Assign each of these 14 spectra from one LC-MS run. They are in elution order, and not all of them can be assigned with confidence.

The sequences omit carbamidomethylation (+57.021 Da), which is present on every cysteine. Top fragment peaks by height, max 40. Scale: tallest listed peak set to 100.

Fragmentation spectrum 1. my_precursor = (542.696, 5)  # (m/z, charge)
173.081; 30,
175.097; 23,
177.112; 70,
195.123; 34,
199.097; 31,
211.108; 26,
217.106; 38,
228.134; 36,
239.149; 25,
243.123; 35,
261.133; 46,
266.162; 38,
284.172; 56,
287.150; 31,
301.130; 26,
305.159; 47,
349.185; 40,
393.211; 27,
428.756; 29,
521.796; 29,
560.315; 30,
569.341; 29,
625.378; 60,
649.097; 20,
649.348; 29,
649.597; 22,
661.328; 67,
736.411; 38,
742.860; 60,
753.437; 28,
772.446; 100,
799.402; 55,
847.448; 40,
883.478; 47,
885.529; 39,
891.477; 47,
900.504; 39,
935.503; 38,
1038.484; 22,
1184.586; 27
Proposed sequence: VQAVRAVGAFILYHDKENETAIHK [0.90]
Theoretical neutral mass: 2708.4398 Da
Bonds covered: 8 of 23
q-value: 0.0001
Source protein: FI07923p (Karybeta3, Q9VN44)
Ion assignments:
173.081; 30 [unknown],
175.097; 23 [unknown],
177.112; 70 [unknown],
195.123; 34 [unknown],
199.097; 31 [unknown],
211.108; 26 [b2-17],
217.106; 38 [unknown],
228.134; 36 [b2],
239.149; 25 [unknown],
243.123; 35 [unknown],
261.133; 46 [unknown],
266.162; 38 [y2-18],
284.172; 56 [y2],
287.150; 31 [unknown],
301.130; 26 [unknown],
305.159; 47 [unknown],
349.185; 40 [unknown],
393.211; 27 [unknown],
428.756; 29 [unknown],
521.796; 29 [unknown],
560.315; 30 [unknown],
569.341; 29 [y5],
625.378; 60 [b6],
649.097; 20 [unknown],
649.348; 29 [unknown],
649.597; 22 [unknown],
661.328; 67 [y11^2+],
736.411; 38 [unknown],
742.860; 60 [y12^2+],
753.437; 28 [unknown],
772.446; 100 [unknown],
799.402; 55 [y13^2+],
847.448; 40 [unknown],
883.478; 47 [unknown],
885.529; 39 [unknown],
891.477; 47 [unknown],
900.504; 39 [unknown],
935.503; 38 [unknown],
1038.484; 22 [unknown],
1184.586; 27 [y10]

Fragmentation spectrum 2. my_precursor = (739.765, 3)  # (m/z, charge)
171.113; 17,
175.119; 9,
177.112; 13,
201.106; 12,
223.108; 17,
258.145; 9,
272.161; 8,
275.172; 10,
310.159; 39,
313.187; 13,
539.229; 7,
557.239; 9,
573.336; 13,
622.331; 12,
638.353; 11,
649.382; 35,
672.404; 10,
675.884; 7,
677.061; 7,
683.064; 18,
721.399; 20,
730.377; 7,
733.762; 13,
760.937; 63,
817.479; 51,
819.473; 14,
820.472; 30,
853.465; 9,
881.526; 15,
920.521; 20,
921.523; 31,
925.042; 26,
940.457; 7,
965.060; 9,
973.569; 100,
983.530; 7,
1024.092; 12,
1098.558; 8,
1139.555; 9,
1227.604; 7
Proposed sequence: GLTPSKIGIILRDSHGVAQVR [0.90]
Theoretical neutral mass: 2216.2753 Da
Bonds covered: 9 of 20
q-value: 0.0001
Source protein: Small ribosomal subunit protein uS15 (RpS13, Q03334)
Ion assignments:
171.113; 17 [b2],
175.119; 9 [y1],
177.112; 13 [unknown],
201.106; 12 [unknown],
223.108; 17 [unknown],
258.145; 9 [unknown],
272.161; 8 [b3],
275.172; 10 [unknown],
310.159; 39 [unknown],
313.187; 13 [PSK internal],
539.229; 7 [unknown],
557.239; 9 [unknown],
573.336; 13 [unknown],
622.331; 12 [unknown],
638.353; 11 [unknown],
649.382; 35 [y18^3+],
672.404; 10 [unknown],
675.884; 7 [y12^2+],
677.061; 7 [unknown],
683.064; 18 [y19^3+],
721.399; 20 [unknown],
730.377; 7 [unknown],
733.762; 13 [p-18^3+],
760.937; 63 [y14^2+],
817.479; 51 [y15^2+],
819.473; 14 [unknown],
820.472; 30 [unknown],
853.465; 9 [y8],
881.526; 15 [y16^2+],
920.521; 20 [unknown],
921.523; 31 [unknown],
925.042; 26 [y17^2+],
940.457; 7 [unknown],
965.060; 9 [y18-17^2+],
973.569; 100 [y18^2+],
983.530; 7 [unknown],
1024.092; 12 [y19^2+],
1098.558; 8 [unknown],
1139.555; 9 [unknown],
1227.604; 7 [unknown]

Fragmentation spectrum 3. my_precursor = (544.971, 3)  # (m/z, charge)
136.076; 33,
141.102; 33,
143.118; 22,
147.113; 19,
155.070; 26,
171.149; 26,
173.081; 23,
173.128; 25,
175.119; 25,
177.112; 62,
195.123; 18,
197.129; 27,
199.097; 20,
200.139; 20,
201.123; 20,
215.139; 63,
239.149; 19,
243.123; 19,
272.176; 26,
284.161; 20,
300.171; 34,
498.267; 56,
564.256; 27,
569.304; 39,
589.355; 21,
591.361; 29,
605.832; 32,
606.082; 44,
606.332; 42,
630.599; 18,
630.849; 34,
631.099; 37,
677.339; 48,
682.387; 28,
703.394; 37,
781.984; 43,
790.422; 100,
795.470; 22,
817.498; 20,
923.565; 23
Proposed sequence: GQKIEFNLNTLVEK [0.60]
Ion assignments:
136.076; 33 [unknown],
141.102; 33 [unknown],
143.118; 22 [unknown],
147.113; 19 [y1],
155.070; 26 [unknown],
171.149; 26 [unknown],
173.081; 23 [unknown],
173.128; 25 [unknown],
175.119; 25 [unknown],
177.112; 62 [unknown],
195.123; 18 [unknown],
197.129; 27 [unknown],
199.097; 20 [unknown],
200.139; 20 [unknown],
201.123; 20 [unknown],
215.139; 63 [unknown],
239.149; 19 [unknown],
243.123; 19 [unknown],
272.176; 26 [unknown],
284.161; 20 [unknown],
300.171; 34 [unknown],
498.267; 56 [unknown],
564.256; 27 [unknown],
569.304; 39 [unknown],
589.355; 21 [y5],
591.361; 29 [unknown],
605.832; 32 [unknown],
606.082; 44 [unknown],
606.332; 42 [unknown],
630.599; 18 [unknown],
630.849; 34 [unknown],
631.099; 37 [unknown],
677.339; 48 [unknown],
682.387; 28 [unknown],
703.394; 37 [y6],
781.984; 43 [unknown],
790.422; 100 [unknown],
795.470; 22 [unknown],
817.498; 20 [unknown],
923.565; 23 [unknown]
Likely also present: EITSLAPSTIKIKIIAPPER/4 at m/z 545.08, with y1 175.119, y4 498.267, y5 569.304, y6 682.387, y7 795.470, y8 923.565

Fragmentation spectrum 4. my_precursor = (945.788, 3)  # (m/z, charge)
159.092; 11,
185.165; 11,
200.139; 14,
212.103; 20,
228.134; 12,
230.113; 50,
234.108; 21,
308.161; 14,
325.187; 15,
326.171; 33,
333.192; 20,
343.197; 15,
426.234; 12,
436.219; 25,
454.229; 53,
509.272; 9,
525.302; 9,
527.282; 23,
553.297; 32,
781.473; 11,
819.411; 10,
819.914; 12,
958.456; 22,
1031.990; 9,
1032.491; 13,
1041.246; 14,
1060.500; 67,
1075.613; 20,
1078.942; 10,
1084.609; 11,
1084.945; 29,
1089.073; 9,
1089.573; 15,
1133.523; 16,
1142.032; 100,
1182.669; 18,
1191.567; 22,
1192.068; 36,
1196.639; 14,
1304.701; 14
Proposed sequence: [-17.0265]-QITQVYGFYDECLRKYGNANVWK [0.90]
Theoretical neutral mass: 2834.3486 Da
Bonds covered: 8 of 22
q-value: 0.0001
Source protein: Serine/threonine-protein phosphatase PP2A (mts, P23696)
Ion assignments:
159.092; 11 [imm W],
185.165; 11 [unknown],
200.139; 14 [QV-28 internal],
212.103; 20 [TQ-18 internal],
228.134; 12 [QV internal],
230.113; 50 [TQ internal],
234.108; 21 [unknown],
308.161; 14 [b3-18],
325.187; 15 [ITQ-18 internal],
326.171; 33 [b3],
333.192; 20 [y2],
343.197; 15 [ITQ internal],
426.234; 12 [a4],
436.219; 25 [b4-18],
454.229; 53 [b4],
509.272; 9 [unknown],
525.302; 9 [a5],
527.282; 23 [unknown],
553.297; 32 [b5],
781.473; 11 [unknown],
819.411; 10 [y13^2+],
819.914; 12 [y13^2+ isotope],
958.456; 22 [y15^2+],
1031.990; 9 [y16^2+],
1032.491; 13 [y16^2+ isotope],
1041.246; 14 [unknown],
1060.500; 67 [y17^2+],
1075.613; 20 [unknown],
1078.942; 10 [unknown],
1084.609; 11 [unknown],
1084.945; 29 [unknown],
1089.073; 9 [unknown],
1089.573; 15 [unknown],
1133.523; 16 [y18-17^2+],
1142.032; 100 [y18^2+],
1182.669; 18 [unknown],
1191.567; 22 [y19^2+],
1192.068; 36 [y19^2+ isotope],
1196.639; 14 [unknown],
1304.701; 14 [unknown]

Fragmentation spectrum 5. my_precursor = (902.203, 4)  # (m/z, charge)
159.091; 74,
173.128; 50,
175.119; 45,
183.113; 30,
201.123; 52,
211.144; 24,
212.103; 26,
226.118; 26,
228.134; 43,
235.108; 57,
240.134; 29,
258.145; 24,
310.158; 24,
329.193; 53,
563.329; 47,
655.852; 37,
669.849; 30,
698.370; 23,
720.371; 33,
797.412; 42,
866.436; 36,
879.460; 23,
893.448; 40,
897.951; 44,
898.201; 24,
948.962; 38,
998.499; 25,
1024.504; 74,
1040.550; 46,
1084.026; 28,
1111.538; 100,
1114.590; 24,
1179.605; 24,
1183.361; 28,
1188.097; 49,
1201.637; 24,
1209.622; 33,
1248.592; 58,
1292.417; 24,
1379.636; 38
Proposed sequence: GTKEAVRVSICHTATVIANAFMHSGTTSDQFLR [0.90]
Theoretical neutral mass: 3604.7879 Da
Bonds covered: 11 of 32
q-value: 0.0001
Source protein: 26S proteasome non-ATPase regulatory subunit 1 (Rpn2, Q9V3P6)
Ion assignments:
159.091; 74 [unknown],
173.128; 50 [SI-28 internal],
175.119; 45 [y1],
183.113; 30 [SI-18 internal],
201.123; 52 [SI internal],
211.144; 24 [unknown],
212.103; 26 [unknown],
226.118; 26 [unknown],
228.134; 43 [unknown],
235.108; 57 [unknown],
240.134; 29 [KE-18 internal],
258.145; 24 [KE internal],
310.158; 24 [unknown],
329.193; 53 [unknown],
563.329; 47 [y4],
655.852; 37 [unknown],
669.849; 30 [b12^2+],
698.370; 23 [unknown],
720.371; 33 [b13^2+],
797.412; 42 [b15-18^2+],
866.436; 36 [y7],
879.460; 23 [unknown],
893.448; 40 [unknown],
897.951; 44 [p-17^4+],
898.201; 24 [p-17^4+ isotope],
948.962; 38 [unknown],
998.499; 25 [unknown],
1024.504; 74 [y9],
1040.550; 46 [b20^2+],
1084.026; 28 [y20^2+],
1111.538; 100 [y10],
1114.590; 24 [unknown],
1179.605; 24 [b22^2+],
1183.361; 28 [unknown],
1188.097; 49 [unknown],
1201.637; 24 [b11],
1209.622; 33 [unknown],
1248.592; 58 [y11],
1292.417; 24 [unknown],
1379.636; 38 [y12]

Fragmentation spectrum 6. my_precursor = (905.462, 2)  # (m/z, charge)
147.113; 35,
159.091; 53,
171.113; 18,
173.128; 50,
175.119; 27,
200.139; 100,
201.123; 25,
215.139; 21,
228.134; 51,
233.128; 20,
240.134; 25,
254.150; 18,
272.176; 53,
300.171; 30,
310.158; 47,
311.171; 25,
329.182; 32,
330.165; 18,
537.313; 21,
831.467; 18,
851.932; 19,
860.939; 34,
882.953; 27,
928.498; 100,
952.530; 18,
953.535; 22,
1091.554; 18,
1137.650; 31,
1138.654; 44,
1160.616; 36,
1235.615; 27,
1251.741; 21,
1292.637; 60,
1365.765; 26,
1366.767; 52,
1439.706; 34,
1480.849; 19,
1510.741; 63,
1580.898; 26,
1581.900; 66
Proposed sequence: WIAFGGSYPGSLAAWAR [0.90]
Theoretical neutral mass: 1808.8998 Da
Bonds covered: 7 of 16
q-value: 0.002
Source protein: Serine protease K12H4.7 (Dmel\CG9953, Q9VS02)
Ion assignments:
147.113; 35 [unknown],
159.091; 53 [imm W],
171.113; 18 [unknown],
173.128; 50 [unknown],
175.119; 27 [y1],
200.139; 100 [unknown],
201.123; 25 [unknown],
215.139; 21 [unknown],
228.134; 51 [unknown],
233.128; 20 [unknown],
240.134; 25 [unknown],
254.150; 18 [unknown],
272.176; 53 [a2],
300.171; 30 [b2],
310.158; 47 [unknown],
311.171; 25 [unknown],
329.182; 32 [GSLA internal],
330.165; 18 [unknown],
537.313; 21 [unknown],
831.467; 18 [unknown],
851.932; 19 [unknown],
860.939; 34 [unknown],
882.953; 27 [unknown],
928.498; 100 [y9],
952.530; 18 [unknown],
953.535; 22 [unknown],
1091.554; 18 [y10],
1137.650; 31 [unknown],
1138.654; 44 [unknown],
1160.616; 36 [unknown],
1235.615; 27 [y12],
1251.741; 21 [unknown],
1292.637; 60 [y13],
1365.765; 26 [unknown],
1366.767; 52 [unknown],
1439.706; 34 [y14],
1480.849; 19 [unknown],
1510.741; 63 [y15],
1580.898; 26 [unknown],
1581.900; 66 [unknown]

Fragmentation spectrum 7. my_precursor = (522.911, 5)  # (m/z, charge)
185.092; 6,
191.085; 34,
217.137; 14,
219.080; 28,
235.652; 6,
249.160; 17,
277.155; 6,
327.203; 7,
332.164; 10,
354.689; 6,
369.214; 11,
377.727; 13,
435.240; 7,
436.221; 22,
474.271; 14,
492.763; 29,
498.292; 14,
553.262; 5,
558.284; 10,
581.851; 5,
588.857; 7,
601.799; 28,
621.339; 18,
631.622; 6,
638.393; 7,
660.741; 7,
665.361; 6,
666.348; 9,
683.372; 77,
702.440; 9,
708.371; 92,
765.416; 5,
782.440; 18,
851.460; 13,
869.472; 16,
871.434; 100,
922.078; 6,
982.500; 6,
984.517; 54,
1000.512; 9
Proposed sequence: AGNQLFHAAALLKLFQLTRELKK [0.60]
Ion assignments:
185.092; 6 [unknown],
191.085; 34 [unknown],
217.137; 14 [unknown],
219.080; 28 [unknown],
235.652; 6 [unknown],
249.160; 17 [unknown],
277.155; 6 [unknown],
327.203; 7 [unknown],
332.164; 10 [unknown],
354.689; 6 [unknown],
369.214; 11 [unknown],
377.727; 13 [unknown],
435.240; 7 [unknown],
436.221; 22 [unknown],
474.271; 14 [unknown],
492.763; 29 [unknown],
498.292; 14 [unknown],
553.262; 5 [unknown],
558.284; 10 [unknown],
581.851; 5 [y9^2+],
588.857; 7 [unknown],
601.799; 28 [unknown],
621.339; 18 [unknown],
631.622; 6 [unknown],
638.393; 7 [y10^2+],
660.741; 7 [y17^3+],
665.361; 6 [unknown],
666.348; 9 [unknown],
683.372; 77 [unknown],
702.440; 9 [y11^2+],
708.371; 92 [unknown],
765.416; 5 [unknown],
782.440; 18 [unknown],
851.460; 13 [unknown],
869.472; 16 [unknown],
871.434; 100 [unknown],
922.078; 6 [y16^2+],
982.500; 6 [unknown],
984.517; 54 [unknown],
1000.512; 9 [unknown]

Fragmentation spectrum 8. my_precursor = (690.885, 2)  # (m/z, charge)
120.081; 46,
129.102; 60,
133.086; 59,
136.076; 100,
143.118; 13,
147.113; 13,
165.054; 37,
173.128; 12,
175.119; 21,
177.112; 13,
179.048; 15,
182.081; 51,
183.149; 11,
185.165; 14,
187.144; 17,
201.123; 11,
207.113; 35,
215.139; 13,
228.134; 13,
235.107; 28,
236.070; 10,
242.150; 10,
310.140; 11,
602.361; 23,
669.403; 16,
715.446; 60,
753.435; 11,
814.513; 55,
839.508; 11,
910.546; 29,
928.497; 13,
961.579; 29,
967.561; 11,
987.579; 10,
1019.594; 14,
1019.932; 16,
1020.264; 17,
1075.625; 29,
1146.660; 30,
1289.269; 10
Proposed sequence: AYANFVINILSR [0.99]
Theoretical neutral mass: 1379.7561 Da
Bonds covered: 7 of 11
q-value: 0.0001
Source protein: LD23868p (Dmel\CG16721, Q9W461)
Ion assignments:
120.081; 46 [imm F],
129.102; 60 [unknown],
133.086; 59 [unknown],
136.076; 100 [imm Y],
143.118; 13 [unknown],
147.113; 13 [unknown],
165.054; 37 [unknown],
173.128; 12 [LS-28 internal],
175.119; 21 [y1],
177.112; 13 [unknown],
179.048; 15 [unknown],
182.081; 51 [unknown],
183.149; 11 [unknown],
185.165; 14 [unknown],
187.144; 17 [unknown],
201.123; 11 [LS internal],
207.113; 35 [a2],
215.139; 13 [unknown],
228.134; 13 [IN internal],
235.107; 28 [b2],
236.070; 10 [unknown],
242.150; 10 [unknown],
310.140; 11 [unknown],
602.361; 23 [y5],
669.403; 16 [unknown],
715.446; 60 [y6],
753.435; 11 [unknown],
814.513; 55 [y7],
839.508; 11 [unknown],
910.546; 29 [unknown],
928.497; 13 [unknown],
961.579; 29 [y8],
967.561; 11 [unknown],
987.579; 10 [unknown],
1019.594; 14 [unknown],
1019.932; 16 [unknown],
1020.264; 17 [unknown],
1075.625; 29 [y9],
1146.660; 30 [y10],
1289.269; 10 [unknown]

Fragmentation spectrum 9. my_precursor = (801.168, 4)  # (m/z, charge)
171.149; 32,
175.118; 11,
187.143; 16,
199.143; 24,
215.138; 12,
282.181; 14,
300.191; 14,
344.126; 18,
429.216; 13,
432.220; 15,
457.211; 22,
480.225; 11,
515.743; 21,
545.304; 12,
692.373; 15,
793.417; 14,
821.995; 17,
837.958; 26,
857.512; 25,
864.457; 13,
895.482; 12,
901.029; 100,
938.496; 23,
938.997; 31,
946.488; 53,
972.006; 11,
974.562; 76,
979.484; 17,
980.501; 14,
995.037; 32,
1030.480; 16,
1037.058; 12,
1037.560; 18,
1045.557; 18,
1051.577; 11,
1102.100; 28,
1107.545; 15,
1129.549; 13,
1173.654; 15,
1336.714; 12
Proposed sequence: NSTAKQEAEAVLQQLNQKLQDATFLAGER [0.90]
Theoretical neutral mass: 3200.6426 Da
Bonds covered: 11 of 28
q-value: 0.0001
Source protein: Elongation factor 1-gamma (eEF1gamma, Q9NJH0)
Ion assignments:
171.149; 32 [unknown],
175.118; 11 [y1],
187.143; 16 [unknown],
199.143; 24 [unknown],
215.138; 12 [unknown],
282.181; 14 [unknown],
300.191; 14 [unknown],
344.126; 18 [unknown],
429.216; 13 [unknown],
432.220; 15 [y4],
457.211; 22 [unknown],
480.225; 11 [b9^2+],
515.743; 21 [b10^2+],
545.304; 12 [y5],
692.373; 15 [y6],
793.417; 14 [y7],
821.995; 17 [unknown],
837.958; 26 [unknown],
857.512; 25 [unknown],
864.457; 13 [y8],
895.482; 12 [unknown],
901.029; 100 [unknown],
938.496; 23 [unknown],
938.997; 31 [unknown],
946.488; 53 [unknown],
972.006; 11 [y17-17^2+],
974.562; 76 [unknown],
979.484; 17 [y9],
980.501; 14 [unknown],
995.037; 32 [unknown],
1030.480; 16 [b10],
1037.058; 12 [y18^2+],
1037.560; 18 [y18^2+ isotope],
1045.557; 18 [unknown],
1051.577; 11 [unknown],
1102.100; 28 [unknown],
1107.545; 15 [y10],
1129.549; 13 [b11],
1173.654; 15 [unknown],
1336.714; 12 [unknown]

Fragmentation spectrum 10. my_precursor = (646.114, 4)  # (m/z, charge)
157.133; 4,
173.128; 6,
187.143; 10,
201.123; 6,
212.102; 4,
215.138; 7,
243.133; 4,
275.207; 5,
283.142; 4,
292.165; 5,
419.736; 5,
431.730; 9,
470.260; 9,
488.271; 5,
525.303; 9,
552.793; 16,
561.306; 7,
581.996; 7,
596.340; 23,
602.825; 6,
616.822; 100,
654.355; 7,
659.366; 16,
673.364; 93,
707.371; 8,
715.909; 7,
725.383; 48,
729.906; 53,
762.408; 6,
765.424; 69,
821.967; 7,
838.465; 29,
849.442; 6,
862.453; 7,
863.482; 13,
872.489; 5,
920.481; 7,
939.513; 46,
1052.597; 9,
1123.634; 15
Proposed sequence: ARPSIEAHLEQILAITIEASYKK [0.99]
Theoretical neutral mass: 2580.4275 Da
Bonds covered: 13 of 22
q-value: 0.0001
Ion assignments:
157.133; 4 [unknown],
173.128; 6 [SI-28 internal],
187.143; 10 [IT-28 internal],
201.123; 6 [SI internal],
212.102; 4 [unknown],
215.138; 7 [IT internal],
243.133; 4 [IE internal],
275.207; 5 [y2],
283.142; 4 [unknown],
292.165; 5 [YK internal],
419.736; 5 [y7^2+],
431.730; 9 [b8^2+],
470.260; 9 [y8^2+],
488.271; 5 [b9^2+],
525.303; 9 [y4],
552.793; 16 [b10^2+],
561.306; 7 [unknown],
581.996; 7 [b16^3+],
596.340; 23 [y5],
602.825; 6 [unknown],
616.822; 100 [b11^2+],
654.355; 7 [b6],
659.366; 16 [unknown],
673.364; 93 [b12^2+],
707.371; 8 [unknown],
715.909; 7 [unknown],
725.383; 48 [unknown],
729.906; 53 [b13^2+],
762.408; 6 [unknown],
765.424; 69 [b14^2+],
821.967; 7 [b15^2+],
838.465; 29 [y7],
849.442; 6 [unknown],
862.453; 7 [b8],
863.482; 13 [b16-18^2+],
872.489; 5 [b16^2+],
920.481; 7 [unknown],
939.513; 46 [y8],
1052.597; 9 [y9],
1123.634; 15 [y10]

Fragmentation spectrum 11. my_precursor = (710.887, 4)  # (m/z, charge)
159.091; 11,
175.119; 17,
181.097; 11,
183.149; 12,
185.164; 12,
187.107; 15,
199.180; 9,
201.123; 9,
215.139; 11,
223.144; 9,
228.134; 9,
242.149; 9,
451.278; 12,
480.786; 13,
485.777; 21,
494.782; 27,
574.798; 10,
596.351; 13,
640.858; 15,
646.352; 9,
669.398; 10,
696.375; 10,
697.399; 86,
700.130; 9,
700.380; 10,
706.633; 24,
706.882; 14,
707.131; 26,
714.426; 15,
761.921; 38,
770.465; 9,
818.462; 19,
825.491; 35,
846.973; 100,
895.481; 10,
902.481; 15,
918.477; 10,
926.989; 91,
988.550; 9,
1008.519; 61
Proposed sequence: RPLQTTKYCGLELFTLLRTWSTR [0.90]
Theoretical neutral mass: 2839.5167 Da
Bonds covered: 10 of 22
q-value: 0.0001
Ion assignments:
159.091; 11 [imm W],
175.119; 17 [y1],
181.097; 11 [unknown],
183.149; 12 [unknown],
185.164; 12 [unknown],
187.107; 15 [unknown],
199.180; 9 [unknown],
201.123; 9 [unknown],
215.139; 11 [TL internal],
223.144; 9 [unknown],
228.134; 9 [unknown],
242.149; 9 [LQ internal],
451.278; 12 [unknown],
480.786; 13 [unknown],
485.777; 21 [b8-18^2+],
494.782; 27 [b8^2+],
574.798; 10 [b9^2+],
596.351; 13 [b5],
640.858; 15 [y10^2+],
646.352; 9 [unknown],
669.398; 10 [a6],
696.375; 10 [unknown],
697.399; 86 [b6],
700.130; 9 [unknown],
700.380; 10 [unknown],
706.633; 24 [p-17^4+],
706.882; 14 [p-17^4+ isotope],
707.131; 26 [p-17^4+ 2nd isotope],
714.426; 15 [unknown],
761.921; 38 [y12^2+],
770.465; 9 [unknown],
818.462; 19 [y13^2+],
825.491; 35 [b7],
846.973; 100 [y14^2+],
895.481; 10 [y22^3+],
902.481; 15 [y7-17],
918.477; 10 [y15-17^2+],
926.989; 91 [y15^2+],
988.550; 9 [b8],
1008.519; 61 [y16^2+]

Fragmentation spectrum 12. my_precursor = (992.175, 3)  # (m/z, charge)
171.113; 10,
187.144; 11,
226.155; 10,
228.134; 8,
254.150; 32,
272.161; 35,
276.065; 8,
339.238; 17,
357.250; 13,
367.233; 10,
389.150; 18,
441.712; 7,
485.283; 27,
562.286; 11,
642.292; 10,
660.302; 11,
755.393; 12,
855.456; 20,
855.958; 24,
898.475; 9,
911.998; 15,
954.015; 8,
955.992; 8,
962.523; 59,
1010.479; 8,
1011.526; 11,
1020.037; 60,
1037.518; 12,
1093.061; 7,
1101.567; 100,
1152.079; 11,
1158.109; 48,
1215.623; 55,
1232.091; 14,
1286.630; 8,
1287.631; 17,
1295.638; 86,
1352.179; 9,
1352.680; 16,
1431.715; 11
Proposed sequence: LGTLCDLYDTLSITQSVIFCNTRRK [0.90]
Theoretical neutral mass: 2973.5052 Da
Bonds covered: 11 of 24
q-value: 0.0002
Ion assignments:
171.113; 10 [b2],
187.144; 11 [unknown],
226.155; 10 [unknown],
228.134; 8 [unknown],
254.150; 32 [b3-18],
272.161; 35 [b3],
276.065; 8 [CD internal],
339.238; 17 [unknown],
357.250; 13 [unknown],
367.233; 10 [b4-18],
389.150; 18 [LCD internal],
441.712; 7 [unknown],
485.283; 27 [unknown],
562.286; 11 [unknown],
642.292; 10 [b6-18],
660.302; 11 [b6],
755.393; 12 [y12^2+],
855.456; 20 [y14^2+],
855.958; 24 [y14^2+ isotope],
898.475; 9 [unknown],
911.998; 15 [y15^2+],
954.015; 8 [y16-17^2+],
955.992; 8 [unknown],
962.523; 59 [y16^2+],
1010.479; 8 [unknown],
1011.526; 11 [y17-17^2+],
1020.037; 60 [y17^2+],
1037.518; 12 [unknown],
1093.061; 7 [y18-17^2+],
1101.567; 100 [y18^2+],
1152.079; 11 [unknown],
1158.109; 48 [y19^2+],
1215.623; 55 [y20^2+],
1232.091; 14 [unknown],
1286.630; 8 [y21-18^2+],
1287.631; 17 [unknown],
1295.638; 86 [y21^2+],
1352.179; 9 [y22^2+],
1352.680; 16 [y22^2+ isotope],
1431.715; 11 [unknown]

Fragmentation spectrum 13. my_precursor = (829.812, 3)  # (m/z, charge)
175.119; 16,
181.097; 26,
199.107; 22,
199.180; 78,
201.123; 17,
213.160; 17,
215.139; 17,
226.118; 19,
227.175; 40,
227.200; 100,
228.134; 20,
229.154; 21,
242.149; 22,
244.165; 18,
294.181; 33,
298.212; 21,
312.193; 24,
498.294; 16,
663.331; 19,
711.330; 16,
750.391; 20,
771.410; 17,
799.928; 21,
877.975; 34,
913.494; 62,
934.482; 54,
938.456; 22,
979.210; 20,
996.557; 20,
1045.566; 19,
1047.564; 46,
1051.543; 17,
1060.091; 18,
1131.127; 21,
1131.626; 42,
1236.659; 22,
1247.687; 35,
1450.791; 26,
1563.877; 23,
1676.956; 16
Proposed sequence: LIAAGANTVIITLGKLGAVFGSADSK [0.90]
Theoretical neutral mass: 2486.4108 Da
Bonds covered: 10 of 25
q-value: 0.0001
Source protein: Ribokinase (Dmel\CG13369, O77425)
Ion assignments:
175.119; 16 [unknown],
181.097; 26 [unknown],
199.107; 22 [unknown],
199.180; 78 [a2],
201.123; 17 [unknown],
213.160; 17 [unknown],
215.139; 17 [unknown],
226.118; 19 [unknown],
227.175; 40 [b2],
227.200; 100 [unknown],
228.134; 20 [GAV internal],
229.154; 21 [unknown],
242.149; 22 [LGA internal],
244.165; 18 [unknown],
294.181; 33 [unknown],
298.212; 21 [b3],
312.193; 24 [unknown],
498.294; 16 [unknown],
663.331; 19 [unknown],
711.330; 16 [y7],
750.391; 20 [unknown],
771.410; 17 [unknown],
799.928; 21 [unknown],
877.975; 34 [unknown],
913.494; 62 [unknown],
934.482; 54 [unknown],
938.456; 22 [y10],
979.210; 20 [unknown],
996.557; 20 [unknown],
1045.566; 19 [unknown],
1047.564; 46 [unknown],
1051.543; 17 [y11],
1060.091; 18 [y22^2+],
1131.127; 21 [y24^2+],
1131.626; 42 [y24^2+ isotope],
1236.659; 22 [y13],
1247.687; 35 [unknown],
1450.791; 26 [y15],
1563.877; 23 [y16],
1676.956; 16 [y17]

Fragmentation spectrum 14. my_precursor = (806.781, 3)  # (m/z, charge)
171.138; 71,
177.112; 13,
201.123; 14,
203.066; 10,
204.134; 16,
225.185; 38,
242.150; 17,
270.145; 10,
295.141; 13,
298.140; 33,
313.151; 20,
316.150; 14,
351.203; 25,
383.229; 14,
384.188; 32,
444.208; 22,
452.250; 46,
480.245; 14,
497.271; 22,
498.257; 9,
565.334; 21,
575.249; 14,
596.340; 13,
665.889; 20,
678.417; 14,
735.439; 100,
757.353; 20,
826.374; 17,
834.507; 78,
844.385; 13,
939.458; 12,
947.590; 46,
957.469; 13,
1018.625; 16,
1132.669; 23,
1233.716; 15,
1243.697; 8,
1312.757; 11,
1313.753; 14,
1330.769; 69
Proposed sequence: DSLQMSLSLLPTNALVGLITFGK [0.99]
Theoretical neutral mass: 2417.3240 Da
Bonds covered: 16 of 22
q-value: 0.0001
Source protein: Protein transport protein SEC23 (Sec23, A0A0B4K5Z8)
Ion assignments:
171.138; 71 [unknown],
177.112; 13 [unknown],
201.123; 14 [SL internal],
203.066; 10 [b2],
204.134; 16 [y2],
225.185; 38 [unknown],
242.150; 17 [LQ internal],
270.145; 10 [unknown],
295.141; 13 [PTN-18 internal],
298.140; 33 [b3-18],
313.151; 20 [PTN internal],
316.150; 14 [b3],
351.203; 25 [y3],
383.229; 14 [unknown],
384.188; 32 [PTNA internal],
444.208; 22 [b4],
452.250; 46 [y4],
480.245; 14 [unknown],
497.271; 22 [PTNAL internal],
498.257; 9 [unknown],
565.334; 21 [y5],
575.249; 14 [b5],
596.340; 13 [PTNALV internal],
665.889; 20 [y13^2+],
678.417; 14 [y6],
735.439; 100 [y7],
757.353; 20 [b7-18],
826.374; 17 [unknown],
834.507; 78 [y8],
844.385; 13 [b8-18],
939.458; 12 [unknown],
947.590; 46 [y9],
957.469; 13 [b9-18],
1018.625; 16 [y10],
1132.669; 23 [y11],
1233.716; 15 [y12],
1243.697; 8 [unknown],
1312.757; 11 [y13-18],
1313.753; 14 [y13-17],
1330.769; 69 [y13]

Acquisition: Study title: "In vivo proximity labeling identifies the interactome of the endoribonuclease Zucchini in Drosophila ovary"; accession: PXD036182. Organism: Drosophila melanogaster. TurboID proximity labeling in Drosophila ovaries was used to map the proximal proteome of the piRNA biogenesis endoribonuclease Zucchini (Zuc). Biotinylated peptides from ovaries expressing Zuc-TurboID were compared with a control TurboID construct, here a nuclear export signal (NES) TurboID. Conditions of this sample: material: ovary; genotype: transgenic Zucchini-TurboID; treatment: bait: Zucchini-TurboID; extract: streptavidin-enriched biotinylated peptides. Peptides were produced with trypsin as the protease. The measurements used Orbitrap Eclipse as the mass spectrometer and HCD for fragmentation.